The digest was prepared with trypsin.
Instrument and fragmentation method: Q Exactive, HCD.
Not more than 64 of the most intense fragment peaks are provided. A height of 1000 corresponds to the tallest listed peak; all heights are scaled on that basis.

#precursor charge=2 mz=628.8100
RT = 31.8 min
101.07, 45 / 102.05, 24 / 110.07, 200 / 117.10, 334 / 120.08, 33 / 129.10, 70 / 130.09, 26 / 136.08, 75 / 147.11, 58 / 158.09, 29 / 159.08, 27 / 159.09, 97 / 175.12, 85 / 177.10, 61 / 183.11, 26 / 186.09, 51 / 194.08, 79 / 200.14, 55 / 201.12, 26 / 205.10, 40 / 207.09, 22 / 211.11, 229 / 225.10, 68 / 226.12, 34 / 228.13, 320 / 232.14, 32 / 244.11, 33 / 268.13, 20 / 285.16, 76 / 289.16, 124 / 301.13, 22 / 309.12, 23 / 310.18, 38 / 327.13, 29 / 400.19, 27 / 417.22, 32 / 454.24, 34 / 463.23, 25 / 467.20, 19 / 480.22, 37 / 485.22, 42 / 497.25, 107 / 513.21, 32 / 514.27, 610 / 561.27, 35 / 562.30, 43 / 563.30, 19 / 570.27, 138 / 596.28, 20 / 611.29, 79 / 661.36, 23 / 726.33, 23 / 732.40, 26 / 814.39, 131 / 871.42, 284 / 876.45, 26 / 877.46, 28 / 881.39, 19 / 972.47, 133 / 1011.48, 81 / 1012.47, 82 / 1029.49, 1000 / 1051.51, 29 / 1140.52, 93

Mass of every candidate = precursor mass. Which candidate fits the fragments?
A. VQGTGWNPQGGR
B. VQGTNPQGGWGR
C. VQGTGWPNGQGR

A, VQGTGWNPQGGR.

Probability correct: 0.99
Assignments:
imm Q: 101.07
y1-NH3: 158.09
int. GT: 159.08
imm W: 159.09
y1: 175.12
int. QG: 186.09
a2: 200.14
b2-NH3: 211.11
int. PQ: 226.12
b2: 228.13
y2: 232.14
int. GW: 244.11
b3-NH3: 268.13
b3: 285.16
y3: 289.16
int. WN: 301.13
y4-NH3: 400.19
y4: 417.22
y5-NH3: 497.25
y5: 514.27
y11-H2O^2: 570.27
b6-H2O: 611.29
b7-NH3: 726.33
y7: 814.39
y8: 871.42
y9: 972.47
y10-H2O: 1011.48
y10: 1029.49
y11-NH3: 1140.52